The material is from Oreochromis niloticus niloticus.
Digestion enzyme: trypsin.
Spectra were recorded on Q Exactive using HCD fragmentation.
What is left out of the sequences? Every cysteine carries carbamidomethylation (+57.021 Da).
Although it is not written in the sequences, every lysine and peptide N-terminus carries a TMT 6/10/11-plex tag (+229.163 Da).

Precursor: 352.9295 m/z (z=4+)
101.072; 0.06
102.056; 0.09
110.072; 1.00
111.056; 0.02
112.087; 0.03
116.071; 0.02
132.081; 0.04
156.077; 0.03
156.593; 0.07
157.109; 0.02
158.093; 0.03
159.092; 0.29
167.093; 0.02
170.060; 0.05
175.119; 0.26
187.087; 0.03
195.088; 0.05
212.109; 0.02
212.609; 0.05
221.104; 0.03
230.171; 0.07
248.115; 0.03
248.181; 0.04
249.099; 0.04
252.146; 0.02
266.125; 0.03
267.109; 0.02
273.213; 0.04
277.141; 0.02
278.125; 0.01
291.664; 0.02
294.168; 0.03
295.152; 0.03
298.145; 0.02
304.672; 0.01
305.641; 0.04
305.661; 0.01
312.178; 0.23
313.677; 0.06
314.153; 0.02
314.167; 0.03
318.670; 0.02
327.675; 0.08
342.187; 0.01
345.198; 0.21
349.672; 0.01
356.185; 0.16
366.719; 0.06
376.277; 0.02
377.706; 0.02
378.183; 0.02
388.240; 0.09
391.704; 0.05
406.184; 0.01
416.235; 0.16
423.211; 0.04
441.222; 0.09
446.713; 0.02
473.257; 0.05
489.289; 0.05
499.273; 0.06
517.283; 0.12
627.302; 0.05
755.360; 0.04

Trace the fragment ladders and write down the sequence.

With m/z 352.9295 and charge 4+, the precursor has a neutral mass of 1407.689 Da.

Start at 19.018 (water plus a proton) and follow the y series from the C-terminus:
y1 175.119: +156.101 = R
y2 312.178: +137.059 = H
y3 441.222: +129.044 = E
y4 627.302: +186.080 = W
y? 755.360: +128.058 = a gap consistent with Q, or A + G
Gap from the last y ion to MH+: 653.34 = a stretch of undetermined residues

b series (read from the N-terminus; start 1.007, a proton):
b1 345.198: +344.191 = D with the terminal +229.16
b2 416.235: +71.037 = A
b3 517.283: +101.048 = T

From b 517.283, y 755.360 and the neutral mass: 137.06 = H

The steps fix DATH(128.058 Da)WEHR, where a mass stands for residues that they leave open.

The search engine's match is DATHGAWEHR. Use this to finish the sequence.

GA accounts for the 128.058 gap (calc. 128.059).
Calculated mass 1407.685 Da; observed 1407.689 Da.

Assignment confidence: 99%
Explained peaks: 175.119 is y1, 312.178 is y2, 156.593 is y2 2+, 441.222 is y3, 627.302 is y4, 314.153 is y4 2+, 349.672 is y5 2+, 755.360 is y6, 378.183 is y6 2+, 446.713 is y7 2+, 298.145 is y7 3+, 345.198 is b1, 416.235 is b2, 517.283 is b3, 327.675 is b4 2+, 356.185 is b5 2+, 391.704 is b6 2+, 157.109 is y1-H2O, 158.093 is y1-NH3, 294.168 is y2-H2O, 295.152 is y2-NH3, 423.211 is y3-H2O, 212.109 is y3-H2O 2+, 305.641 is y4-NH3 2+, 499.273 is b3-H2O, 318.670 is b4-H2O 2+, 388.240 is a2, 489.289 is a3, 167.093 is internal HG-CO, 195.088 is internal HG, 249.099 is internal EH-H2O, 266.125 is internal HGA, 267.109 is internal EH, 102.056 is immonium E, 110.072 is immonium H, 112.087 is immonium R-NH3, 159.092 is immonium W, 230.171 is tag ion